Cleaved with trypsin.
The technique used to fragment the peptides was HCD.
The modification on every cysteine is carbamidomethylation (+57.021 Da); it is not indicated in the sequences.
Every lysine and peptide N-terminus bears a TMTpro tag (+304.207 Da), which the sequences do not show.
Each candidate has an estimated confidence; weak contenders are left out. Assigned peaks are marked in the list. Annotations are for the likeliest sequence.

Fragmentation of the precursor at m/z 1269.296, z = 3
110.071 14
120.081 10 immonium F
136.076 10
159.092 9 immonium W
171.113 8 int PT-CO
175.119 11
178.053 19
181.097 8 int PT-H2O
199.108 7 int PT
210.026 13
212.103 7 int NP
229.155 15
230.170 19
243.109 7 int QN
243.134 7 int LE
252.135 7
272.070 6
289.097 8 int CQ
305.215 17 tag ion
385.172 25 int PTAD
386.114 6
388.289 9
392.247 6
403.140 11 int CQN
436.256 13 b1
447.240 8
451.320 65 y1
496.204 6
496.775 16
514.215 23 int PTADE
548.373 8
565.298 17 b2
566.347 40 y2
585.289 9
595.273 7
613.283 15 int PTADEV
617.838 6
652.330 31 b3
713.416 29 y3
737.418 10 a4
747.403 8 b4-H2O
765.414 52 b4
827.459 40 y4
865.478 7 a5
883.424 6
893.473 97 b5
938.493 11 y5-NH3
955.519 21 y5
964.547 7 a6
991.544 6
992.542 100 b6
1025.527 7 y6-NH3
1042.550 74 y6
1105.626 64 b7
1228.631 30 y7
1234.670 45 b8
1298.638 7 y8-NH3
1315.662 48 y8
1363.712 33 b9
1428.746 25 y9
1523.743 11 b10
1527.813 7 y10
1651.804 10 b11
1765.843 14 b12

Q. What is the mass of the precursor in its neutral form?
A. The m/z less the proton mass (1.00728), all multiplied by 3, is 3804.866 Da.

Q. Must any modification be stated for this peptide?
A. Negative.

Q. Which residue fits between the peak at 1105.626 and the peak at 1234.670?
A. For a gap of 129.044, the match is glutamate (E), with residue mass 129.043.

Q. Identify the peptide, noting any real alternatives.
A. MESIQVLEECQNPTADEVLSWSQNFDK
Estimated probability: 0.99

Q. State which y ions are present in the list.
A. y1, y2, y3, y4, y5, y6, y7, y8, y9 and y10.

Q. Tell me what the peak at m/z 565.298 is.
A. The annotation at m/z 565.298 is b2, which stands for the first 2 residues (ME), charge 1+.

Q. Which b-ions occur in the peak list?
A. b1, b2, b3, b4, b5, b6, b7, b8, b9, b10, b11 and b12.

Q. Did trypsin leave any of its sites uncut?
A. The peptide contains none.